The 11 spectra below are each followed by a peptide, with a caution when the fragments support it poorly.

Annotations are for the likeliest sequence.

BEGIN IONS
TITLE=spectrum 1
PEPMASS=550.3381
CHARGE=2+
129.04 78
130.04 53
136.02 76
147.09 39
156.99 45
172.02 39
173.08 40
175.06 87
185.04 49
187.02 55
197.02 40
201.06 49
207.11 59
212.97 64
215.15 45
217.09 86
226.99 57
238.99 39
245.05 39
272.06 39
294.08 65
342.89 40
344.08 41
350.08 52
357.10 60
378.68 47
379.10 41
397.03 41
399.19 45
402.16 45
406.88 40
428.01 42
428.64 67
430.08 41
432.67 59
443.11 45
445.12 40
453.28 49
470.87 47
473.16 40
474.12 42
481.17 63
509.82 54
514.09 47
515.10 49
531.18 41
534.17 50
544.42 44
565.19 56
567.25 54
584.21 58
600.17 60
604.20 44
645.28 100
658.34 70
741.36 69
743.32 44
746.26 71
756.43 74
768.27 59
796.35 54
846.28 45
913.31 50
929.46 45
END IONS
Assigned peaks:
- 147.09: y1 +K
- 294.08: y2 +F
- 756.43: y6
- 245.05: b2 +MI
- 344.08: b3 +V
- 481.17: b4 +H
- 217.09: a2
Best match: MIVHIVLFK - 0.70 / anything else - 0.30

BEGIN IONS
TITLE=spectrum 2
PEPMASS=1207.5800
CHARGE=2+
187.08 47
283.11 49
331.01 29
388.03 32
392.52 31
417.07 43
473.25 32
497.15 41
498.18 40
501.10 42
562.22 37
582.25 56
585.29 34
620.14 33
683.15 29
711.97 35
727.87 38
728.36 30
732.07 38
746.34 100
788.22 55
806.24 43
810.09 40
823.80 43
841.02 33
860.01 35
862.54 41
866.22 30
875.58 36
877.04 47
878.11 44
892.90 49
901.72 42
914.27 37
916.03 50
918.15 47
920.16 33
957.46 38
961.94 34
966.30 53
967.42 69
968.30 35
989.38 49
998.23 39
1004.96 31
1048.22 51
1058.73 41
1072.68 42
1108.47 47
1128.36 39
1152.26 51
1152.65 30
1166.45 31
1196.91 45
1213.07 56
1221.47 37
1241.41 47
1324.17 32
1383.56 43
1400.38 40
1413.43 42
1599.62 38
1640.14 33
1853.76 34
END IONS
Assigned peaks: none made
Best match: unassigned

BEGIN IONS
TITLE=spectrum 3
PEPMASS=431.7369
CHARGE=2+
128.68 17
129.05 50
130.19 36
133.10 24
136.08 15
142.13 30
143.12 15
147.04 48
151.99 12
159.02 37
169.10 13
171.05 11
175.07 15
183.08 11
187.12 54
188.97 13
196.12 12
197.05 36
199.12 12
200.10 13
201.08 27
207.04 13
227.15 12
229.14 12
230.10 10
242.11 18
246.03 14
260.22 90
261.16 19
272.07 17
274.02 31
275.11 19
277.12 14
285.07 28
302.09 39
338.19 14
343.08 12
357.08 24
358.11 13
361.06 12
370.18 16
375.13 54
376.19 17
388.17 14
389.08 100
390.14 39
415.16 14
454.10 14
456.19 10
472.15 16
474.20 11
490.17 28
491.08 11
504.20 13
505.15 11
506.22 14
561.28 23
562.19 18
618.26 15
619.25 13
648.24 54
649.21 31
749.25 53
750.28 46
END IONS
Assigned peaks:
- 147.04: y1 +K
- 260.22: y2 +L
- 375.13: y3 +D
- 561.28: y4 +W
- 648.24: y5 +S
- 749.25: y6 +T
- 302.09: b3 +ITS
- 129.05: y1-18
- 242.11: y2-18
- 197.05: b2-18
- 187.12: a2
- 274.02: a3
- 159.02: imm W
- 376.19: y3 isotope
Best match: ITSWDLK - 0.98
Protein match: Acetyl-coenzyme A carboxylase carboxyl transferase subunit alpha (accA, Q117H3)

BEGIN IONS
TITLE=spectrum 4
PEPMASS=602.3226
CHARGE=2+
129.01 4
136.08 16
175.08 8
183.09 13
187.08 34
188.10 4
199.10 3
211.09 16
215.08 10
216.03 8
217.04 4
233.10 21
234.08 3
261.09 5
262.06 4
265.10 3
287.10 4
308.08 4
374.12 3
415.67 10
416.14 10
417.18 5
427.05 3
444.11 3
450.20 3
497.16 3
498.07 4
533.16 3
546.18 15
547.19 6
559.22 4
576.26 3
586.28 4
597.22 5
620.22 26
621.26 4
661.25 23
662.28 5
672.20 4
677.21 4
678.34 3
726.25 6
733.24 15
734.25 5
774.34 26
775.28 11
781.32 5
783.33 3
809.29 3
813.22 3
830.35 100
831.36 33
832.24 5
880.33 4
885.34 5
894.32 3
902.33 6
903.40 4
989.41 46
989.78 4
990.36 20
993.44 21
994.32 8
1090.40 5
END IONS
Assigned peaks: none made
Best match: unidentified

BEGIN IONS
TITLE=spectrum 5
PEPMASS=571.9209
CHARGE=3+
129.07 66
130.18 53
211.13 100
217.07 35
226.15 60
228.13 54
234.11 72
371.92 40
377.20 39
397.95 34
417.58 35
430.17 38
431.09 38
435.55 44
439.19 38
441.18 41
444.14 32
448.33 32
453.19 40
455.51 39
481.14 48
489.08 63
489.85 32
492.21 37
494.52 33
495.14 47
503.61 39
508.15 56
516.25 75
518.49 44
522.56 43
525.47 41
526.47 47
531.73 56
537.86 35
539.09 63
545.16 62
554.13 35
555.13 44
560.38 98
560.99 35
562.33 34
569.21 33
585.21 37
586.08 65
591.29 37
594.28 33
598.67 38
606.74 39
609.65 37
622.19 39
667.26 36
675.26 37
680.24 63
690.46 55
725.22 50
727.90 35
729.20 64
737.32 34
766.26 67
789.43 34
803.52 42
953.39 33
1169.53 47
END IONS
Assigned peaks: none made
Best match: no reliable match

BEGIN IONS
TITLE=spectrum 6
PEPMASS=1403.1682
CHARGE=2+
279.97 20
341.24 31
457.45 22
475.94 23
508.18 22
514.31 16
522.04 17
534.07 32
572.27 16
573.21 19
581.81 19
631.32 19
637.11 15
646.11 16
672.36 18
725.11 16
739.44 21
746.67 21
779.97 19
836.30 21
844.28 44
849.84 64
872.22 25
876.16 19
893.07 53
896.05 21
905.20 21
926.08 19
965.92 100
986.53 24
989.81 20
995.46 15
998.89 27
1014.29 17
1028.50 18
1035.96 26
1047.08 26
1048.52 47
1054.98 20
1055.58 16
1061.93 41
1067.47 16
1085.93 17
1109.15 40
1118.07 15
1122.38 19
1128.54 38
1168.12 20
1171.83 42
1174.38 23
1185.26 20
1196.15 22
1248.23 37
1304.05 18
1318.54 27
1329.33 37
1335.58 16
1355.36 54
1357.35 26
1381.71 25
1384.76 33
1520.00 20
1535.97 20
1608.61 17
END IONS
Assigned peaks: none made
Best match: unidentified

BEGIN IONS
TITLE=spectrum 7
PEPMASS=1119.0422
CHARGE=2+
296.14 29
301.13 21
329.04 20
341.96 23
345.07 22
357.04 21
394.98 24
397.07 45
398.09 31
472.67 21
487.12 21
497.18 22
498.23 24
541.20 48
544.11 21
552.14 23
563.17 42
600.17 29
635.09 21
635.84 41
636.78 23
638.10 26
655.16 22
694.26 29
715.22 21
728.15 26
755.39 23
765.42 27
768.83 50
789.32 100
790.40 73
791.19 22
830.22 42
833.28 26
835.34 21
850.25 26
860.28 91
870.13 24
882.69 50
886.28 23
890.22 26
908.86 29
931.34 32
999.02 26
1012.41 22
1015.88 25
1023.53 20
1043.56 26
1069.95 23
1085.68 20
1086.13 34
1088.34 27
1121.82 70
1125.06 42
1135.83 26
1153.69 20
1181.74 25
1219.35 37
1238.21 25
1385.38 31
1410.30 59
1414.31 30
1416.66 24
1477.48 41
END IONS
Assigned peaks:
- 552.14: y4
- 835.34: y7 +SPV
- 1181.74: y11
- 890.22: y17(2+)
- 301.13: b4
- 886.28: b10
Best match: GSGVSAQVLSLGGMSASPVMDMR - 0.40 / anything else - 0.60

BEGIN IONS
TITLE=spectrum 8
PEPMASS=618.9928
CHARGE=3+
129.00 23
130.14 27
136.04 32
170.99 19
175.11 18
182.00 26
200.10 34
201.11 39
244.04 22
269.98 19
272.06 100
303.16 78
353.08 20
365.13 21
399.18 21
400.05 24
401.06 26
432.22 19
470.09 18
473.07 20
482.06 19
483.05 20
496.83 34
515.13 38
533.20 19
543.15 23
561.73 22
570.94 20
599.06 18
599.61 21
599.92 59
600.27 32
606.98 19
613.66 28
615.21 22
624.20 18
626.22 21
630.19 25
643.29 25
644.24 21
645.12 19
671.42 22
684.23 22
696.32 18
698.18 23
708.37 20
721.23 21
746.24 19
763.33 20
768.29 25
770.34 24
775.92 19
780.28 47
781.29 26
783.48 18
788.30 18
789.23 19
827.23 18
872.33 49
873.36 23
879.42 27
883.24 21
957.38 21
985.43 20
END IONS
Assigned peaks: none made
Best match: unknown

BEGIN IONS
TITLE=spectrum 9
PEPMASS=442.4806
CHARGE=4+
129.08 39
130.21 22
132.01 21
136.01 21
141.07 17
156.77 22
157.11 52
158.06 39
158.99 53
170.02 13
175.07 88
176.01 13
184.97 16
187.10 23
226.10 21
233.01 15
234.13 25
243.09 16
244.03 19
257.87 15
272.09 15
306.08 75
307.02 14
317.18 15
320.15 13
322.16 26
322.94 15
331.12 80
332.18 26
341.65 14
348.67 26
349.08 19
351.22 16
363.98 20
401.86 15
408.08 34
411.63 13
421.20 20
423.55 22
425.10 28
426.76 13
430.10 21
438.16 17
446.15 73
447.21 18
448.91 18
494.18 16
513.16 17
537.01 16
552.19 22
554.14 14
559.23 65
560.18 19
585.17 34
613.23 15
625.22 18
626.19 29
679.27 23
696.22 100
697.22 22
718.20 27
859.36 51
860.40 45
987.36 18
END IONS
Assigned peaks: none made
Best match: none found

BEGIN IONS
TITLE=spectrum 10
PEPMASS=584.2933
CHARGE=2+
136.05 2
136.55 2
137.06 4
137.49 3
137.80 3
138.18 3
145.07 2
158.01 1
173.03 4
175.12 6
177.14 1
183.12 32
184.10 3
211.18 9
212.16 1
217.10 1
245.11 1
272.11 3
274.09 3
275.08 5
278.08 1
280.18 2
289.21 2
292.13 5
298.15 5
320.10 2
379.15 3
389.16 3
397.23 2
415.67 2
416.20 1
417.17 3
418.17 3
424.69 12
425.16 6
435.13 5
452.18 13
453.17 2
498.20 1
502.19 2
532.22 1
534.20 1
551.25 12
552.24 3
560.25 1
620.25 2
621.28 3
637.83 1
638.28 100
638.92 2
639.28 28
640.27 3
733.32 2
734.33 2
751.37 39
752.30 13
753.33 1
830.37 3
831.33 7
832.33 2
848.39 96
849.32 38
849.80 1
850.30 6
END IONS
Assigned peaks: none made
Best match: no confident match

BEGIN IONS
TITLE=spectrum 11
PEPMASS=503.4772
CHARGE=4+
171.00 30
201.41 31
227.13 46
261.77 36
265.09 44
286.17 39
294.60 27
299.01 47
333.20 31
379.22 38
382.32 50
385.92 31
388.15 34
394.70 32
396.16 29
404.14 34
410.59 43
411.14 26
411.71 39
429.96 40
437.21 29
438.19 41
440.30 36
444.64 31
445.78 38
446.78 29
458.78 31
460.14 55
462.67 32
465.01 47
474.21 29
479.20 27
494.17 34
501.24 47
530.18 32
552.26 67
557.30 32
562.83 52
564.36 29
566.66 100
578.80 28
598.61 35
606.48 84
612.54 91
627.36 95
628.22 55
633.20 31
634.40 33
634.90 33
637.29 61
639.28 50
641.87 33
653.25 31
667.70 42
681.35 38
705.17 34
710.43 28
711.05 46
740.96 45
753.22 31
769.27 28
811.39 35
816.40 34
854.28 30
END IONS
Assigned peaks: none made
Best match: unidentified

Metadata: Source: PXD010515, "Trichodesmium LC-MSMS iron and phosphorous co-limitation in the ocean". The specimen is from Trichodesmium erythraeum IMS101. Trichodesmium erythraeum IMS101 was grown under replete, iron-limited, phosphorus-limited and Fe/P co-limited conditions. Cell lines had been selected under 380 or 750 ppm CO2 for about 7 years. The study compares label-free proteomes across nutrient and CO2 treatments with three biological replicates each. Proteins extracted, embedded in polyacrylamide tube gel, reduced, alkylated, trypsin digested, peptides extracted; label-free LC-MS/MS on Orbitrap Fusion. The proteins underwent trypsin digestion. Instrument = Orbitrap Fusion. The fragment scans are low resolution (about ±0.5 m/z).